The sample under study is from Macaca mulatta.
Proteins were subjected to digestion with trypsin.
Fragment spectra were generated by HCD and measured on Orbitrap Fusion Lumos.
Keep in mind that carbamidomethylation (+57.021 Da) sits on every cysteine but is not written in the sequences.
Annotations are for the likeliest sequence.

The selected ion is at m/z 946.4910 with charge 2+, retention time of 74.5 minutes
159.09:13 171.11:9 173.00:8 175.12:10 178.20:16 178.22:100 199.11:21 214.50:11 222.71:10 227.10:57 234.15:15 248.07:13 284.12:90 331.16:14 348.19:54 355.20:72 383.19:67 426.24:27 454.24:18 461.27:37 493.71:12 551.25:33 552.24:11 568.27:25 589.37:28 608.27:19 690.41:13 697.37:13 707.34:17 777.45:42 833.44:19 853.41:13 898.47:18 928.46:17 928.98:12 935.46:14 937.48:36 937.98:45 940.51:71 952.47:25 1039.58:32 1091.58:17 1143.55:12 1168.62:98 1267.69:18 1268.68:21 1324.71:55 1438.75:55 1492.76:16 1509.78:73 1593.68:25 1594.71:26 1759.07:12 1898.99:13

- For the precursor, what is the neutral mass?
  (m/z − 1.00728) × 2 = 1890.967 Da.

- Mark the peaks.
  {"171.11": "int VA", "199.11": "a2+", "227.10": "b2+", "234.15": "y2+", "284.12": "b3+", "331.16": "y3-NH3+", "348.19": "y3+", "355.20": "a4+", "383.19": "b4+", "461.27": "y4+", "551.25": "b6-NH3+", "568.27": "b6+", "589.37": "y5+", "608.27": "b7-NH3+", "690.41": "y6+", "707.34": "b8-NH3+", "777.45": "y7+", "833.44": "y16++", "853.41": "b9+", "935.46": "b10-NH3+", "937.48": "precursor-H2O++", "937.98": "precursor-NH3++", "940.51": "y8+", "952.47": "b10+", "1039.58": "y9+", "1168.62": "y10+", "1267.69": "y11+", "1324.71": "y12+", "1438.75": "y13+", "1492.76": "y14-NH3+", "1509.78": "y14+"}

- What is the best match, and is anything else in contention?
  * PEGVANGVEVYSTKINSK (firm, 99%)

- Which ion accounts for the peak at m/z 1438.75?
  The signal at m/z 1438.75 is annotated y13+: the last 13 residues (NGVEVYSTKINSK), charge 1+.

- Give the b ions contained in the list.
  b2, b3, b4, b6, b9 and b10.